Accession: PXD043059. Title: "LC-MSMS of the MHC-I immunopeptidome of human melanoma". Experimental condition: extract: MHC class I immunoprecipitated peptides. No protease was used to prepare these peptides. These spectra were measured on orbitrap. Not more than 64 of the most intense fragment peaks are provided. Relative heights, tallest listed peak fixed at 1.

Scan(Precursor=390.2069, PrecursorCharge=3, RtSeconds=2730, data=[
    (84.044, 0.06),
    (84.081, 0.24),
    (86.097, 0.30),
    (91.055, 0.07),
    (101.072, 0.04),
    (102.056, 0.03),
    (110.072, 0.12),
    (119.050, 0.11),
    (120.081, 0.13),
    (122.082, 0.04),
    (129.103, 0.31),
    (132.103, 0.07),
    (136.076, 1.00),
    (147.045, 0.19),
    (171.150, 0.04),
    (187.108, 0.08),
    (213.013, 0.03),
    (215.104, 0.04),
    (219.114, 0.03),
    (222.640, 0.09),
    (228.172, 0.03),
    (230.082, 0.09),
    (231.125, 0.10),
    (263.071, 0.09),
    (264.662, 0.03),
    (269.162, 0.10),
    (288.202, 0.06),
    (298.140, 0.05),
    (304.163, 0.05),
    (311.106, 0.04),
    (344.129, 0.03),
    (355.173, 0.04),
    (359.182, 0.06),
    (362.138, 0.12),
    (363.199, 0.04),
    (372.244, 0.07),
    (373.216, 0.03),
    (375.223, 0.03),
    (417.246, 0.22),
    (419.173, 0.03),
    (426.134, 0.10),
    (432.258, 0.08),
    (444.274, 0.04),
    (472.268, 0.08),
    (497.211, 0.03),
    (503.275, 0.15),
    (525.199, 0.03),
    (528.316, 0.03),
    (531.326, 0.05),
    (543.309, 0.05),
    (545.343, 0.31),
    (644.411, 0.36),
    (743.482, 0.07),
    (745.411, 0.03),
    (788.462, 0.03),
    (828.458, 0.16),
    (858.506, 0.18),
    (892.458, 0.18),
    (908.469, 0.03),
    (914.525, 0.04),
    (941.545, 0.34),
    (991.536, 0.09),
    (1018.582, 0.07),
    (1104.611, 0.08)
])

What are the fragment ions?
y1 +I	132.10
y2 +R	288.20
y3 +E	417.25
y4 +K	545.34
y5 +V	644.41
y6 +V	743.48
y6 2+	372.24
y7 +D	858.51
y8 2+ +M(+15.99)	503.28
b2 +YM(+15.99)	311.11
b3 +D	426.13
b4 +V	525.20
y4-NH3	528.32
y4-NH3 2+	264.66
y8-CH4SO	941.55
b3-CH4SO	362.14
a4	497.21
DV-CO internal	187.11
DV internal	215.10
VK internal	228.17
M(+15.99)D internal	263.07
Imm-E-H2O	84.04
Imm-K-NH3	84.08
Imm-L/I	86.10
Imm-E	102.06
Imm-Y	136.08

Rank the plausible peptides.
YM(+15.99)DVVKERI (very high)

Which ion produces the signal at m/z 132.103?
m/z 132.103 is due to y1, that is, the last residue (I), charge 1+.